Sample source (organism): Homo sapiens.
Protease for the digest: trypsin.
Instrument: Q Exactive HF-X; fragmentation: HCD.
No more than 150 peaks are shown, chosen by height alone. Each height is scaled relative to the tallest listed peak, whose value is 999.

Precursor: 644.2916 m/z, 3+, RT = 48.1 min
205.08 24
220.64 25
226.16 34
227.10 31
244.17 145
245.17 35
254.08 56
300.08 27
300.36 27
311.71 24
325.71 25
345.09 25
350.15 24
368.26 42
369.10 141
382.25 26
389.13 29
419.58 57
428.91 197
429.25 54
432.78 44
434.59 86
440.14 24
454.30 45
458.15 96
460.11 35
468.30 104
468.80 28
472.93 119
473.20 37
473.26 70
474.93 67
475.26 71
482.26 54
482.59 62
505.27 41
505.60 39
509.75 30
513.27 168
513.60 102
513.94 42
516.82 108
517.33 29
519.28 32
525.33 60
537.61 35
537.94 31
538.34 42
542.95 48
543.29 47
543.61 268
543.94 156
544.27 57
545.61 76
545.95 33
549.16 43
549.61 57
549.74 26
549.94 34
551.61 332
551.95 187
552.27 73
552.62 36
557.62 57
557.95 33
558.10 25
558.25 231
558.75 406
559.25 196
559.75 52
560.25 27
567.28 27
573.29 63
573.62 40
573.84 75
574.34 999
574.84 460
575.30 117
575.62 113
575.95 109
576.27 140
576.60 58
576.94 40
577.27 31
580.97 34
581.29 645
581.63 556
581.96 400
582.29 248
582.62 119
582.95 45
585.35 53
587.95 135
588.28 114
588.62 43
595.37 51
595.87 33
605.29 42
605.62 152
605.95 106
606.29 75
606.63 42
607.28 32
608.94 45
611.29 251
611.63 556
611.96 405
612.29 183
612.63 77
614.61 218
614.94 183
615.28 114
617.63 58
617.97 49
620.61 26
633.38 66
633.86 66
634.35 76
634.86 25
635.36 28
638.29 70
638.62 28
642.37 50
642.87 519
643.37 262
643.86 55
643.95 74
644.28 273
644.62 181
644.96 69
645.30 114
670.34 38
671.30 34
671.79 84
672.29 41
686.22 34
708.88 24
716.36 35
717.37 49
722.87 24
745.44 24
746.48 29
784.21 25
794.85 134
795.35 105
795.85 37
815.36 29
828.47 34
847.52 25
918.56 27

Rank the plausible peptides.
DR[Label:13C(6)]R[Label:13C(6)]PLLTAPDHC[Carbamidomethyl]S[Phospho]DDA - 0.99

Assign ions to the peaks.
y2 (205.08) | b3^2 (220.64) | b5^2 (325.71) | internal PDH (350.15) | b6^2 (382.25) | y4-H3PO4 (389.13) | b7^2 (432.78) | b8^2 (468.30) | b8^2 isotope (468.80) | b9^2 (516.82) | y5-H3PO4 (549.16) | b10^2 (574.34) | b10^2 isotope (574.84) | precursor-H3PO4^3 (611.63) | precursor-H3PO4^3 isotope (611.96) | precursor-H3PO4^3 2nd isotope (612.29) | precursor-H3PO4^3 3rd isotope (612.63) | b5-NH3 (633.38) | b11-H2O^2 (633.86) | b11-NH3^2 (634.35) | b11-NH3^2 isotope (634.86) | precursor-H2O^3 (638.29) | y6-H3PO4 (686.22) | b6-NH3 (746.48) | y6 (784.21) | b7-NH3 (847.52) | b8-NH3 (918.56)

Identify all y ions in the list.
y2 and y6.

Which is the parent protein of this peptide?
RNA exonuclease 4 (REXO4, Q9GZR2), residues 407 to 422.